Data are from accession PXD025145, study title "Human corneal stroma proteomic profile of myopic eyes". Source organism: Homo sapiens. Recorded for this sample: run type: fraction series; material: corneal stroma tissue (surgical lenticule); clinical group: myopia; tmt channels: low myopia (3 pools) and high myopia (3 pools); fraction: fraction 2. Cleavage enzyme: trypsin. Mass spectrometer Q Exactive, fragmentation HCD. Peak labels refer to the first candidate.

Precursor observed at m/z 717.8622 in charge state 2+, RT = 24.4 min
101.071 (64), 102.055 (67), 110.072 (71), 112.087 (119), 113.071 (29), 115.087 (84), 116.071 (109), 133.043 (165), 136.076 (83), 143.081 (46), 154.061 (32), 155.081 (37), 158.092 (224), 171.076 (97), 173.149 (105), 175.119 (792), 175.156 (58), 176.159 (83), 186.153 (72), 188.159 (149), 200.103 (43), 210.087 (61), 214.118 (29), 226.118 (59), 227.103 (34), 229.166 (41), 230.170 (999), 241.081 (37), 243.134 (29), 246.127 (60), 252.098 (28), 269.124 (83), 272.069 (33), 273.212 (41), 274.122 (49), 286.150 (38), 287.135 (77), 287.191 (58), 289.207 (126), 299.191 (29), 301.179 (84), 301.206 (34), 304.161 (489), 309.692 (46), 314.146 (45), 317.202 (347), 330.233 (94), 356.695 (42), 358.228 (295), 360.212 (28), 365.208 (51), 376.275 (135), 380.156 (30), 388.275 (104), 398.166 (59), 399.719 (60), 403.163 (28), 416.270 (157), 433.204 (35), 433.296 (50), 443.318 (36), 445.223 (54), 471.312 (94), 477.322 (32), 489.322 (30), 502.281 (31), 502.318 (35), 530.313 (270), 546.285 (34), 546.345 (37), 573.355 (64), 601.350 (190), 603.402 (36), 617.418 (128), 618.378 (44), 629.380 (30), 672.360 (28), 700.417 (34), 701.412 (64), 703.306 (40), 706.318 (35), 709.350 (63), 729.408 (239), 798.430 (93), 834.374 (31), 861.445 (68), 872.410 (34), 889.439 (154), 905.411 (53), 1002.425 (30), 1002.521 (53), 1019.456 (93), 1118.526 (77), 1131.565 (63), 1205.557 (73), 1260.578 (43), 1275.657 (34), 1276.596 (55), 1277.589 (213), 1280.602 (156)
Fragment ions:
mz,ion
175.119,y_1
304.161,y_2
433.204,y_3
546.285,y_4
706.318,y_5
834.374,y_6
905.411,y_7
1019.456,y_8
1118.526,y_9
317.202,b_1
416.270,b_2
530.313,b_3
601.350,b_4
729.408,b_5
889.439,b_6
1002.521,b_7
1131.565,b_8
158.092,y_1-NH3
286.150,y_2-H2O
287.135,y_2-NH3
1002.425,y_8-NH3
872.410,b_6-NH3
289.207,a_1
388.275,a_2
502.318,a_3
573.355,a_4
701.412,a_5
861.445,a_6
709.350,parent-NH3^2+
314.146,internal NAQ
403.163,internal C(cam)IE
101.071,Q immonium
102.055,E immonium
112.087,R-NH3 immonium
133.043,C(cam) immonium
230.170,intact tag
Peptide matches:
1) (tmt)-SVNAQC(cam)IEER	almost certain
Chemical formula: C55[13C]4H100N17[15N]O21S; Calculated mass: 1433.7136 Da; Precursor mass error: -2.6 ppm; Matched intensity: 57%; Bond coverage: 9 of 9; Source protein: Thrombospondin-4 (THBS4, P35443); Taxon: Homo sapiens; Neutral mass: 1433.710 Da